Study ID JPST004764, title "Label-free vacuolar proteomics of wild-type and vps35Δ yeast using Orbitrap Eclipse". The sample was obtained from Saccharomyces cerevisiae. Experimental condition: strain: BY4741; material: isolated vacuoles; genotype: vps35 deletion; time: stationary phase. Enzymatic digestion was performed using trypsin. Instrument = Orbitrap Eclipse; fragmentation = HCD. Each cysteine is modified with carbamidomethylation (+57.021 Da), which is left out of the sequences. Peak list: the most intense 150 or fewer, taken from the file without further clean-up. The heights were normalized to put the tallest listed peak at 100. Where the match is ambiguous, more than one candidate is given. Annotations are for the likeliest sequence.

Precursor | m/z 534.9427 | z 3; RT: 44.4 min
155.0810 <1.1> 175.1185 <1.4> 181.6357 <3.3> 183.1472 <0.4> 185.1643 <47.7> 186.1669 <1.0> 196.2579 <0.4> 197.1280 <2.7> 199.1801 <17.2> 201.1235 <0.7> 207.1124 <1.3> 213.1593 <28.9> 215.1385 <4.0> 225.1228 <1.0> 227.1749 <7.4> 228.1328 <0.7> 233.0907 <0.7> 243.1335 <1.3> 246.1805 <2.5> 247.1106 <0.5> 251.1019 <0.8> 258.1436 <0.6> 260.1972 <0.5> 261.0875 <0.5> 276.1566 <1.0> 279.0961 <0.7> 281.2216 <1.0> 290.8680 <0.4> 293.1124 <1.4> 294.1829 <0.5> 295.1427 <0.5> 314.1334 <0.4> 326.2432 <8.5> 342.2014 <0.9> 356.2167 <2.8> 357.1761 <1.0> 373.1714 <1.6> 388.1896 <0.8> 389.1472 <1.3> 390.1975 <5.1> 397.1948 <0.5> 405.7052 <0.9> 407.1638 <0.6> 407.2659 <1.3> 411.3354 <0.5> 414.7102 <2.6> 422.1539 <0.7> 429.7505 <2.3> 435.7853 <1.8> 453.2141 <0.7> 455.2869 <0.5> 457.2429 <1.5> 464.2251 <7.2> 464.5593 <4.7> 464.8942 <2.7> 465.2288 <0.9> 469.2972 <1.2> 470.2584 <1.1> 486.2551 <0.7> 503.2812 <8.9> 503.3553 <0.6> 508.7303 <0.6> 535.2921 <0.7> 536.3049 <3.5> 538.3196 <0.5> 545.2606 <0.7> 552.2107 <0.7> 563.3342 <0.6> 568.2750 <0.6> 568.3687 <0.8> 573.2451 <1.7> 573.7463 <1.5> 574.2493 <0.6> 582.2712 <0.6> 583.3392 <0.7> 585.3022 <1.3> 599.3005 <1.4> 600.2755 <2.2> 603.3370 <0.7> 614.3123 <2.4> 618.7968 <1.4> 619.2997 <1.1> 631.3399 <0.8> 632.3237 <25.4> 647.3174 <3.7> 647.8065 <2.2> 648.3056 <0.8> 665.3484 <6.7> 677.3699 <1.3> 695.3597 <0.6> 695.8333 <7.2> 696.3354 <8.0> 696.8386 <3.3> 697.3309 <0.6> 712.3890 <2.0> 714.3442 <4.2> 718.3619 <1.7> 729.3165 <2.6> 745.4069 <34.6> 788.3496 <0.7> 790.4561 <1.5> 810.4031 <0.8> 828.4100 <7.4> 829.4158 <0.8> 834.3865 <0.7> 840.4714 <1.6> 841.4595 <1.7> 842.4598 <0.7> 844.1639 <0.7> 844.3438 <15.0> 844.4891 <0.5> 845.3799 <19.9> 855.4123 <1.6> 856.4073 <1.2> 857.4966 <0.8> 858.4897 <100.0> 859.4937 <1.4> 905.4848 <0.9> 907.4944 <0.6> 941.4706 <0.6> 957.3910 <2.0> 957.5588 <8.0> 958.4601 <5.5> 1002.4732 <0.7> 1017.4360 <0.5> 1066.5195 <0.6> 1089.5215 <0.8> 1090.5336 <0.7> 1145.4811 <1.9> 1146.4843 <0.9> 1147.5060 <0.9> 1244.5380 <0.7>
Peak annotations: a2 185.1643; a2 13C 186.1669; b2 213.1593; y2 246.1805; y12^3 464.2251; y12^3 13C 464.5593; y12^3 13C2 464.8942; y12^3 13C3 465.2288; y4-18 486.2551; y9^2 545.2606; y5 603.3370; y10^2 618.7968; y10^2 13C 619.2997; y12^2 695.8333; y12^2 13C 696.3354; y12^2 13C2 696.8386; y6 718.3619; y7 855.4123; y9 1089.5215; y9 13C 1090.5336
Peptide call: VLPGFSFHDVEEVK, probability 90%
Chemical formula: C75H111N17O22 | Cleavages seen: 7 of 13 | Protein match: Prolyl 3,4-dihydroxylase TPA1 (TPA1, P40032) | Species: Saccharomyces cerevisiae | Precursor neutral mass: 1601.806 Da | Order not shown by the fragments: V1-L2, P3-G4, S6-F7, V10-E12, V13-K14